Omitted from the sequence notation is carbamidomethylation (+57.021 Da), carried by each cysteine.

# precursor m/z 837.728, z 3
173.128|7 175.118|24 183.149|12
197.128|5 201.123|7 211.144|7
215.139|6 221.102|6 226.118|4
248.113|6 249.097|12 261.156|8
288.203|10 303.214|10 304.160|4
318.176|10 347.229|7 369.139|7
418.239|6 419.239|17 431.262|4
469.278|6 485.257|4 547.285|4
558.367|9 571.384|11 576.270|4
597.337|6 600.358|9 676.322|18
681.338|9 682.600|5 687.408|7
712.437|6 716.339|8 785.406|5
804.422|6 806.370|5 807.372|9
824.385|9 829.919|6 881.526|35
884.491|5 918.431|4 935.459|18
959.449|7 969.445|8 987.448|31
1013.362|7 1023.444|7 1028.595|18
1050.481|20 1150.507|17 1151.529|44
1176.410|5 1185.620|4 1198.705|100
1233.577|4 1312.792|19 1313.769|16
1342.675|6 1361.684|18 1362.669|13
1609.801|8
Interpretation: GLTGEHAGTYYPLTDMKEEDRK (prob. 99%)
Molecular formula: C108H167N29O38S
Monoisotopic mass: 2510.1748 Da
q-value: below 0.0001
Neutral mass: 2510.162 Da
Interpreted peaks: y2 (303.214); y3 (418.239); y4 (547.285); y5 (676.322); y6 (804.422); y7 (935.459); y8 (1050.481); y9 (1151.529); y9++ (576.270); y11++ (681.338); b9 (824.385); b10 (987.448); b11 (1150.507); b17++ (918.431); b9-H2O (806.370); b10-H2O (969.445); a10 (959.449)

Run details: Sample organism: Schistosoma mansoni. Recorded for this sample: material: male posterior third (back end); time: adult, 45 days after mouse infection; sex: male. Proteins were subjected to digestion with trypsin.